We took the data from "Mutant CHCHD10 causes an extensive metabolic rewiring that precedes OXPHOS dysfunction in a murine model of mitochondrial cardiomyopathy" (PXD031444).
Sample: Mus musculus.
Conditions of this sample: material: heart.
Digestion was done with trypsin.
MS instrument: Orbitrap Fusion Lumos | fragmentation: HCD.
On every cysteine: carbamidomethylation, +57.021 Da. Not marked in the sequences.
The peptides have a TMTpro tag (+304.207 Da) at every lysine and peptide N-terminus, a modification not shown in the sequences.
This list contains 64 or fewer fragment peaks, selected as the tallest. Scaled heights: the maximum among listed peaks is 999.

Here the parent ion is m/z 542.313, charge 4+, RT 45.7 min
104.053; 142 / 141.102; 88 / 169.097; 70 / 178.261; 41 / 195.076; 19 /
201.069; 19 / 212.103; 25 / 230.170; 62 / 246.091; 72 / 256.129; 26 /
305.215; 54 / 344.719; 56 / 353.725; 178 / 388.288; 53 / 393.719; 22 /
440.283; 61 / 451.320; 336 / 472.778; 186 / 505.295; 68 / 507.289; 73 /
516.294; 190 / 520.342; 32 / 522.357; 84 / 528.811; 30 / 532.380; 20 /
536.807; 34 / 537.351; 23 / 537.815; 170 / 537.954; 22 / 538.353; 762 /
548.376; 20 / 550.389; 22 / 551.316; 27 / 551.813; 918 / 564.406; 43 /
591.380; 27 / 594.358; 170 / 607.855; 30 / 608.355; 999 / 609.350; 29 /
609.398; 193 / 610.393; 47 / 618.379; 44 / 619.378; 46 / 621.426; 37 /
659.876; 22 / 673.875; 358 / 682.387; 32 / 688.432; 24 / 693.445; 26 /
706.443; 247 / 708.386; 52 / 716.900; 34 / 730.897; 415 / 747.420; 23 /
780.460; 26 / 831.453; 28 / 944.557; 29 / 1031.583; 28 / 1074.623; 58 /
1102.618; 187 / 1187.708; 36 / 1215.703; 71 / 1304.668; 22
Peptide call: RPISADSAIMNPASK [almost certain]
Mods: only the fixed ones | Chemical formula: C81[13C]14H162N22[15N]4O28S | Bonds covered: 8 of 14 | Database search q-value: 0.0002 | Neutral mass: 2165.223 Da | Order taken from the database: R1-D6, P12-A13
What each peak is:
104.053; 142 (immonium M) / 141.102; 88 (internal PA-CO) / 169.097; 70 (internal PA) / 178.261; 41 (unassigned) / 195.076; 19 (unassigned) /
201.069; 19 (unassigned) / 212.103; 25 (internal NP) / 230.170; 62 (unassigned) / 246.091; 72 (internal MN) / 256.129; 26 (internal PAS) /
305.215; 54 (tag ion) / 344.719; 56 (y4-H2O++) / 353.725; 178 (y4++) / 388.288; 53 (unassigned) / 393.719; 22 (unassigned) /
440.283; 61 (unassigned) / 451.320; 336 (y1+) / 472.778; 186 (b6++) / 505.295; 68 (unassigned) / 507.289; 73 (b7-H2O++) /
516.294; 190 (b7++) / 520.342; 32 (y2-H2O+) / 522.357; 84 (unassigned) / 528.811; 30 (unassigned) / 532.380; 20 (unassigned) /
536.807; 34 (unassigned) / 537.351; 23 (unassigned) / 537.815; 170 (unassigned) / 537.954; 22 (unassigned) / 538.353; 762 (y2+) /
548.376; 20 (unassigned) / 550.389; 22 (unassigned) / 551.316; 27 (unassigned) / 551.813; 918 (b8++) / 564.406; 43 (unassigned) /
591.380; 27 (y3-H2O+) / 594.358; 170 (unassigned) / 607.855; 30 (unassigned) / 608.355; 999 (b9++) / 609.350; 29 (unassigned) /
609.398; 193 (unassigned) / 610.393; 47 (unassigned) / 618.379; 44 (unassigned) / 619.378; 46 (unassigned) / 621.426; 37 (unassigned) /
659.876; 22 (unassigned) / 673.875; 358 (b10++) / 682.387; 32 (unassigned) / 688.432; 24 (y4-H2O+) / 693.445; 26 (unassigned) /
706.443; 247 (y4+) / 708.386; 52 (unassigned) / 716.900; 34 (unassigned) / 730.897; 415 (b11++) / 747.420; 23 (unassigned) /
780.460; 26 (unassigned) / 831.453; 28 (unassigned) / 944.557; 29 (b6+) / 1031.583; 28 (b7+) / 1074.623; 58 (a8+) /
1102.618; 187 (b8+) / 1187.708; 36 (a9+) / 1215.703; 71 (b9+) / 1304.668; 22 (unassigned)